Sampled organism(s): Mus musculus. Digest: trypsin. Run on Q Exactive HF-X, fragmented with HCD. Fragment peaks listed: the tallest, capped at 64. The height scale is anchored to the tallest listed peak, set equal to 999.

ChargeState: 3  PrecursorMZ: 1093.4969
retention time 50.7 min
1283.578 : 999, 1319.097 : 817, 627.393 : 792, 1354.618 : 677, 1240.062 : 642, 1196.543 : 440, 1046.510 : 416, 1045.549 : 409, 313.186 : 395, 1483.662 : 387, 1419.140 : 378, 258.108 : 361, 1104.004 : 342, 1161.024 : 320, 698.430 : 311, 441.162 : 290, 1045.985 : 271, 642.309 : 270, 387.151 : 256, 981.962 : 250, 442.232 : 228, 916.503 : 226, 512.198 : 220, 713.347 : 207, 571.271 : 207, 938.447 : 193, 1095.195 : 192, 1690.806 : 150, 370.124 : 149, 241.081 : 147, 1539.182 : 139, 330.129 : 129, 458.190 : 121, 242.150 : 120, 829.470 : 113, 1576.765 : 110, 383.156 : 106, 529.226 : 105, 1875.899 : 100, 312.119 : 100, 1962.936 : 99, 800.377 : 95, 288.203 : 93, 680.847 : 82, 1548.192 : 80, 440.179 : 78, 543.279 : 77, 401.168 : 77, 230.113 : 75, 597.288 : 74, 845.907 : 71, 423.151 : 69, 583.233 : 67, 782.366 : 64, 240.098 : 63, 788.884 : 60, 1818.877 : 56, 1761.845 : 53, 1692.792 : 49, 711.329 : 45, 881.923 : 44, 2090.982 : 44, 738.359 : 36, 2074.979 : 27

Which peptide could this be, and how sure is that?
ALQEEAASSADDQSGGANTDSLDESMAPNKIR
Estimated confidence: high

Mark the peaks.
| m/z | ion |
|---|---|
| 230.113 | AAS internal |
| 240.098 | QE-H2O internal |
| 242.150 | LQ internal |
| 258.108 | QE internal |
| 288.203 | y2+ |
| 312.119 | EEA-H2O internal |
| 313.186 | b3+ |
| 330.129 | EEA internal |
| 387.151 | QEE internal |
| 401.168 | EEAA internal |
| 442.232 | b4+ |
| 458.190 | QEEA internal |
| 543.279 | a5+ |
| 571.271 | b5+ |
| 627.393 | y5+ |
| 642.309 | b6+ |
| 680.847 | y12++ |
| 698.430 | y6+ |
| 713.347 | b7+ |
| 738.359 | y13++ |
| 782.366 | b8-H2O+ |
| 788.884 | y14++ |
| 800.377 | b8+ |
| 829.470 | y7+ |
| 845.907 | y15++ |
| 916.503 | y8+ |
| 938.447 | y18++ |
| 981.962 | y19++ |
| 1045.549 | y9+ |
| 1045.985 | y20++ |
| 1161.024 | y22++ |
| 1196.543 | y23++ |
| 1240.062 | y24++ |
| 1283.578 | y25++ |
| 1319.097 | y26++ |
| 1354.618 | y27++ |
| 1419.140 | y28++ |
| 1483.662 | y29++ |
| 1539.182 | y30-NH3++ |
| 1576.765 | y14+ |
| 1690.806 | y15+ |
| 1761.845 | y16+ |
| 1818.877 | y17+ |
| 1875.899 | y18+ |
| 1962.936 | y19+ |
| 2090.982 | y20+ |

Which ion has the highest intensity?
The peak at m/z 1283.578 is assigned to y25++, which represents the last 25 residues (SSADDQSGGANTDSLDESMAPNKIR), charge 2+.

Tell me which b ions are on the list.
b3, b4, b5, b6, b7 and b8.

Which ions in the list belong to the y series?
y2, y5, y6, y7, y8, y9, y12, y13, y14, y15, y16, y17, y18, y19, y20, y22, y23, y24, y25, y26, y27, y28 and y29.